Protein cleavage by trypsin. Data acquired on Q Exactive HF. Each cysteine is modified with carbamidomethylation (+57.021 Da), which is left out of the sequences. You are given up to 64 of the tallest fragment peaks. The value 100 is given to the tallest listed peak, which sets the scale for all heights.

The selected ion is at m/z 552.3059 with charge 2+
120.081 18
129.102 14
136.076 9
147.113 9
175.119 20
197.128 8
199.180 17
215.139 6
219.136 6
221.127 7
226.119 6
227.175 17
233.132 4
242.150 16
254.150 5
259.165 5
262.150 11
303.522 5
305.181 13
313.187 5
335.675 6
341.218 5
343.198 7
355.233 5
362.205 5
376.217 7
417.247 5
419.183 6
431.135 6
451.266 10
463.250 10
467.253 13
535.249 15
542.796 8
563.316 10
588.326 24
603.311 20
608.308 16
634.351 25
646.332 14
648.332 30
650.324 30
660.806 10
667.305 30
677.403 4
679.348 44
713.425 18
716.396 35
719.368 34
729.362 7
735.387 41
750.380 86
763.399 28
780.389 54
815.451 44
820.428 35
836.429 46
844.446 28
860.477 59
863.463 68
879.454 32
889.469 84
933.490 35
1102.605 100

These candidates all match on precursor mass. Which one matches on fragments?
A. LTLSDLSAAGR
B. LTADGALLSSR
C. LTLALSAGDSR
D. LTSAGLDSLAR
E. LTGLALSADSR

Chosen: E (LTGLALSADSR). Matched b and y ions by option: 3 for A, 4 for B, 4 for C, 3 for D and 7 for E.

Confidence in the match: near certain, 99%
Assigned peaks: y1 +R (175.119) | y2 +S (262.150) | y5 +SAD (535.249) | y6 +L (648.332) | y7 +A (719.368) | y9 +GL (889.469) | b2 +LT (215.139) | b2-H2O (197.128) | b3-H2O (254.150)
Likely also present: AAVLAAMTATGK (2+, m/z 552.81): y1 (147.113) | b3 (242.150) | y3 (305.181) | b4 (355.233) | y4 (376.217) | y6 (608.308) | y7 (679.348) | y8 (750.380) | y9 (863.463)